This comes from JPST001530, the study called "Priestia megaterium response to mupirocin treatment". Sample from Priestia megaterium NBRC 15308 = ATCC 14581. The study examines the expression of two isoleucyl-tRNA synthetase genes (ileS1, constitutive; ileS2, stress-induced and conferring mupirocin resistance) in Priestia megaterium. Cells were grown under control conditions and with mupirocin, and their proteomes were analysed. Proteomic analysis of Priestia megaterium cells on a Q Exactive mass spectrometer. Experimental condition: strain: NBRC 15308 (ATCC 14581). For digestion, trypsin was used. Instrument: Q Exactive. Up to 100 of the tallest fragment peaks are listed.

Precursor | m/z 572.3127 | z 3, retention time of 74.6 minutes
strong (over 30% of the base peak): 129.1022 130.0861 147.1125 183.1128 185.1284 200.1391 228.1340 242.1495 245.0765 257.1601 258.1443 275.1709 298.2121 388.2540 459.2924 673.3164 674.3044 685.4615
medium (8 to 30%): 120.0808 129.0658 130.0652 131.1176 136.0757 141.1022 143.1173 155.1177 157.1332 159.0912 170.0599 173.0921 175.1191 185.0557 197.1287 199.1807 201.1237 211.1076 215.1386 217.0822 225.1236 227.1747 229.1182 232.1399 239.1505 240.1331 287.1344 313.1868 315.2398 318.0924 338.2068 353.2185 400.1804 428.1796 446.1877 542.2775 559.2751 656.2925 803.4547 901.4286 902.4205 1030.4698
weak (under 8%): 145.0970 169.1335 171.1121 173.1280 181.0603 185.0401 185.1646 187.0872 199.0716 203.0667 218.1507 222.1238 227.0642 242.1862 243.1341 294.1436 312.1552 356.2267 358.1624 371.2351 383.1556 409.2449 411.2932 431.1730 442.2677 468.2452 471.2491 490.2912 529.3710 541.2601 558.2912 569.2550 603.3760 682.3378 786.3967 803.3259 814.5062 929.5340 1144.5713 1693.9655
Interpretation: NIKSDDIDEILALQK, 0.99
Monoisotopic mass: 1713.9149 Da | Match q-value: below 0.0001 | Residues whose order the peaks leave open: N1-I2, S4-D5
Labelled peaks:
| m/z | ion |
|---|---|
| 129.1022 | y1-H2O |
| 130.0861 | y1-NH3 |
| 147.1125 | y1 |
| 200.1391 | a2 |
| 211.1076 | b2-NH3 |
| 228.1340 | b2 |
| 257.1601 | y2-H2O |
| 258.1443 | y2-NH3 |
| 275.1709 | y2 |
| 298.2121 | int. ILA |
| 313.1868 | int. ALQ |
| 318.0924 | int. SDD |
| 356.2267 | b3 |
| 358.1624 | int. IDE |
| 371.2351 | y3-NH3 |
| 388.2540 | y3 |
| 442.2677 | y4-NH3 |
| 446.1877 | int. KSDD |
| 459.2924 | y4 |
| 541.2601 | b5-NH3 |
| 558.2912 | b5 |
| 656.2925 | b6-NH3 |
| 673.3164 | b6 |
| 685.4615 | y6 |
| 786.3967 | b7 |
| 814.5062 | y7 |
| 901.4286 | b8 |
| 929.5340 | y8 |
| 1030.4698 | b9 |